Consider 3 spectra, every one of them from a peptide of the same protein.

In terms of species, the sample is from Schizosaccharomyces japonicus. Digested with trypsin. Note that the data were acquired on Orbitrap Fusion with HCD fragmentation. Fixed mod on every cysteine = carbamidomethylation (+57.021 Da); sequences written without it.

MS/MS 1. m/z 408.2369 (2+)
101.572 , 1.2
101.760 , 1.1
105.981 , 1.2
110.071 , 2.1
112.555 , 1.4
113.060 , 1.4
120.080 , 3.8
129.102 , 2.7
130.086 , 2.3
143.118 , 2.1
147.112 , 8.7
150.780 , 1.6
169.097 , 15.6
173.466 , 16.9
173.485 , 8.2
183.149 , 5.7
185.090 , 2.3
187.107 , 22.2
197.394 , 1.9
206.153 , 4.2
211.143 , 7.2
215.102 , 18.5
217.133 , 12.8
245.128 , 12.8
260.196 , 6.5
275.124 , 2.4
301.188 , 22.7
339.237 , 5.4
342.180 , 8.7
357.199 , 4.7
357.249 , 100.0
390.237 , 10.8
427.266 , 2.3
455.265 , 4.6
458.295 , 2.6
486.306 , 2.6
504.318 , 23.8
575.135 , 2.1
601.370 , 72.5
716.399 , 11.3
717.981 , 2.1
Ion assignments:
147.112,y1 +K
260.196,y2 +L
357.249,y3 +P
504.318,y4 +F
601.370,y5 +P
301.188,y5^2
716.399,y6 +D
215.102,b2 +VD
129.102,y1-18
130.086,y1-17
339.237,y3-18
486.306,y4-18
187.107,a2
183.149,internal PL-28
211.143,internal PL
217.133,internal PF-28
245.128,internal PF
342.180,internal PFP
455.265,internal PFPL
120.080,F immonium
Best candidate: VDPFPLK
Probability correct: 99%

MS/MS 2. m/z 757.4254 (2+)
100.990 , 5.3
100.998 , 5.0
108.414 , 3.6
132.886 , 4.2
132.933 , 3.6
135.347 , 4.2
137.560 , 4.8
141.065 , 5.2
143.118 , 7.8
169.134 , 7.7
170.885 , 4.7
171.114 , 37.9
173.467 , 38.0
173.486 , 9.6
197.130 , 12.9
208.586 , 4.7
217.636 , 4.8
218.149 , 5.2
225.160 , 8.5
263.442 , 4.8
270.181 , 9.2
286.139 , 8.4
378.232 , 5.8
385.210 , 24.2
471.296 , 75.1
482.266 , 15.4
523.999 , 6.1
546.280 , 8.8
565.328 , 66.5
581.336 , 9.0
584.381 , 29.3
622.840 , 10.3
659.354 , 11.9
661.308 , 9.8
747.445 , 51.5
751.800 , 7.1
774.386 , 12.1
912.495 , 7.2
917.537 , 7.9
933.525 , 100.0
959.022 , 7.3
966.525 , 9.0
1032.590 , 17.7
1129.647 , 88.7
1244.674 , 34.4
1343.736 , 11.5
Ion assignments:
218.149,y2 +AK
471.296,y5 +PGV
584.381,y6 +L
747.445,y7 +Y
933.525,y8 +W
1032.590,y9 +V
1129.647,y10 +P
565.328,y10^2
1244.674,y11 +D
622.840,y11^2
1343.736,y12 +V
171.114,b2 +VA
270.181,b3 +V
385.210,b4 +D
482.266,b5 +P
581.336,b6 +V
143.118,a2
169.134,internal PV-28
197.130,internal PV
286.139,internal AVD
659.354,internal PVWYL
Best candidate: VAVDPVWYLPGVAK
Probability correct: 99%

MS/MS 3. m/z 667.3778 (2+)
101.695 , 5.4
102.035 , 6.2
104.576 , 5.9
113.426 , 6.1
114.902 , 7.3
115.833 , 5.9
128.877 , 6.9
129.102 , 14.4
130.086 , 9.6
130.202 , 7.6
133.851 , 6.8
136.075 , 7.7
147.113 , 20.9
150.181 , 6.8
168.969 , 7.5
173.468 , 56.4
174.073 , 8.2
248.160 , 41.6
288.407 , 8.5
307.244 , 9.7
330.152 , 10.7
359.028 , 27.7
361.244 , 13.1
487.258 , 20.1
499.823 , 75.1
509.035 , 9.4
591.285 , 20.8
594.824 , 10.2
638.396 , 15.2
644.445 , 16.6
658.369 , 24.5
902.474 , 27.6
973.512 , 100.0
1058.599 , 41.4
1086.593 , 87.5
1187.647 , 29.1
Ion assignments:
147.113,y1 +K
248.160,y2 +T
361.244,y3 +I
499.823,y9^2
591.285,b5
902.474,b8 +PTI
973.512,b9 +A
487.258,b9^2
1086.593,b10 +I
1187.647,b11 +T
129.102,y1-18
130.086,y1-17
1058.599,a10
658.369,precursor-18^2
136.075,Y immonium
Best candidate: GYDVRPTIAITK
Probability correct: 99%

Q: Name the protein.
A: GTP cyclohydrolase II (urg1, B6K7J7).

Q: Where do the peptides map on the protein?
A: VDPFPLK (49-55), GYDVRPTIAITK (152-163), VAVDPVWYLPGVAK (199-212).

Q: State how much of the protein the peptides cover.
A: The peptides include 33 of the 445 residues of the protein (7%).